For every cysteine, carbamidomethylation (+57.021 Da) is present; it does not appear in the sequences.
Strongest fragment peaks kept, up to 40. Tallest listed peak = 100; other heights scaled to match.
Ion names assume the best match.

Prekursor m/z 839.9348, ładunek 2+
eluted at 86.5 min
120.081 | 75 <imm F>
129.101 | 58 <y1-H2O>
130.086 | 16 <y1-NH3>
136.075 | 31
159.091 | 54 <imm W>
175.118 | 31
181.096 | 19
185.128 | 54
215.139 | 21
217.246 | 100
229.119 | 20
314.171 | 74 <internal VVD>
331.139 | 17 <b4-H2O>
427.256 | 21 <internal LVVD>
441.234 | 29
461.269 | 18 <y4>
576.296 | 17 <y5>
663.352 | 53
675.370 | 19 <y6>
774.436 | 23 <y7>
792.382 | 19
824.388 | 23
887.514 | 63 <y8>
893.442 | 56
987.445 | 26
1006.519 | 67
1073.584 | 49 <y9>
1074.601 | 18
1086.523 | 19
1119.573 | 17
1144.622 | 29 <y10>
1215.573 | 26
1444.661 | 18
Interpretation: FGSGWAWLVVDKEGK
Probability correct: 0.99
Modified residues: none; Monoisotopic mass: 1677.8515 Da; Error: +2.1 ppm; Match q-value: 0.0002; Source protein: Superoxide dismutase [Mn/Fe] (sodA, P09738); Location: 125-139; Measured neutral mass: 1677.855 Da; Stretches of unproven order: F1-W5, K12-K15

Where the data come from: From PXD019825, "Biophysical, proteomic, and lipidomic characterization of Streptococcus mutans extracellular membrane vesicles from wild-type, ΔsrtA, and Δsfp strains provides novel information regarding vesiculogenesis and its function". The sample analysed here came from Streptococcus mutans serotype C. Conditions of this sample: material: cytoplasmic membrane; medium: Terleckyj defined medium; genotype: srtA deletion. Digestion enzyme: trypsin. Measurements were performed with Q Exactive HF as the instrument.